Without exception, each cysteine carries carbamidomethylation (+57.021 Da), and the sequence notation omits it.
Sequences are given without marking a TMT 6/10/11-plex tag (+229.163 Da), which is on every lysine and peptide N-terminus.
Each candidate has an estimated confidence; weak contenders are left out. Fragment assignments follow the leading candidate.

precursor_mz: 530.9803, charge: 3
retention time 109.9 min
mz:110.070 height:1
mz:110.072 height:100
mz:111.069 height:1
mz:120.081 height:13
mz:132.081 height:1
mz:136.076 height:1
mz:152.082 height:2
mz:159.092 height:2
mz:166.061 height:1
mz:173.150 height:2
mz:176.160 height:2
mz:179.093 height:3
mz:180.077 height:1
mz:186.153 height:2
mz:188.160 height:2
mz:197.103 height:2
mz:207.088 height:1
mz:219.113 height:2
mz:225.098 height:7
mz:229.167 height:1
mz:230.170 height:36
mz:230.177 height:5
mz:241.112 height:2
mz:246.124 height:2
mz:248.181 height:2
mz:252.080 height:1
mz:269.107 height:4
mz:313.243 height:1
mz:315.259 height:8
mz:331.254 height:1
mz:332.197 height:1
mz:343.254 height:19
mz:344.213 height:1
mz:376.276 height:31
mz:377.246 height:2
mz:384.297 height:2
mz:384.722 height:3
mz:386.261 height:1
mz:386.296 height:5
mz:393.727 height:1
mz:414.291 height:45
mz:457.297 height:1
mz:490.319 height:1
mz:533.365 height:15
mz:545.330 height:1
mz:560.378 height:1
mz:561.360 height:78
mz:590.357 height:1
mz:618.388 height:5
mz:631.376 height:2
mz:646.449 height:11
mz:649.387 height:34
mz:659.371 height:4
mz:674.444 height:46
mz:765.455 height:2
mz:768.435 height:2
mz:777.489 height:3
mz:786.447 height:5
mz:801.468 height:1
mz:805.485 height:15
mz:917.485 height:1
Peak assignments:
110.072,imm(H)
561.360,b3
674.444,b4
414.291,b2
230.170,cleaved tag
649.387,y3
376.276,y1
343.254,b1
805.485,b5
533.365,a3
120.081,imm(F)
646.449,a4
315.259,a1
225.098,int HS
386.296,a2
786.447,y4
269.107,int MH
384.722,y4-H2O(2+)
777.489,a5
159.092,imm(W)
631.376,y3-H2O
241.112,int MH-CO
197.103,int HS-CO
219.113,int AF
768.435,y4-H2O
545.330,y2-NH3
332.197,int AFL
917.485,y5
207.088,int HS-H2O
393.727,y4(2+)
Candidates:
- LAFLMHSWK - high, 99%
Elemental formula: C71[13C]8H121N15[15N]2O15S
Precursor mass error: +2.1 ppm
Backbone bonds with an ion: 7 of 8
From protein: Cysteine--tRNA ligase, cytoplasmic (CARS1, P49589)
Location: 431-439
Taxon: Homo sapiens

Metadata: The sample was obtained from Homo sapiens. Sample details: run type: fraction series; material: cells; fraction: 8. The peptides come from proteins digested with trypsin. MS2 spectra: HCD, acquired on Q Exactive HF.